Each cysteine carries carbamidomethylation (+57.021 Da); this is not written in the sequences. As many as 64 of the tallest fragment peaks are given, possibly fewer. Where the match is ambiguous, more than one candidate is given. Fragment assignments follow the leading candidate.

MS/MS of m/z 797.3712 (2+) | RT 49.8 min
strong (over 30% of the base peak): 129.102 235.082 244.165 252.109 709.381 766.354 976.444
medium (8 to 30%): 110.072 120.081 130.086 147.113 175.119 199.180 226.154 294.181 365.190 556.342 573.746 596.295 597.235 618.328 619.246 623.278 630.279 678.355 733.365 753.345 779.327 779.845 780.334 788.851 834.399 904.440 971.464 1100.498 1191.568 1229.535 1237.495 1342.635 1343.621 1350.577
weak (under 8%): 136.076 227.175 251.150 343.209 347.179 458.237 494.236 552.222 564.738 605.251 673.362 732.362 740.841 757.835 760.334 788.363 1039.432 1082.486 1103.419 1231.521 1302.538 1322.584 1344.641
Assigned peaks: 147.113 y1, 244.165 y2, 618.328 y5, 733.365 y6, 834.399 y7, 971.464 y8, 1100.498 y9, 1229.535 y10, 1342.635 y11, 252.109 b2, 365.190 b3, 494.236 b4, 623.278 b5, 760.334 b6, 1237.495 b10, 619.246 b10^2, 1350.577 b11, 129.102 y1-H2O, 130.086 y1-NH3, 226.154 y2-H2O, 1082.486 y9-H2O, 235.082 b2-NH3, 347.179 b3-H2O, 1322.584 a11, 788.363 p-H2O^2, 788.851 p-NH3^2, 251.150 int. HL, 110.072 immonium H
Ranked matches:
  NHLEEHTDTCLPK (prob. 99%)
Formula: C66H104N20O24S; Error: +1.6 ppm; Matched intensity: 54%; Bond coverage: 10 of 12; Order taken from the database: N1-H2, T9-C10

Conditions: The sample originates from Homo sapiens. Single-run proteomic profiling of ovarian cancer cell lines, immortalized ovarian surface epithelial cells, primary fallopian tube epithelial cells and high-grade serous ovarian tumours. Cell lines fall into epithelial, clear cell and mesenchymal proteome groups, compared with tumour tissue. The sample: material: cell line; strain: SNU119. The digest was prepared with trypsin. Fragmentation = HCD.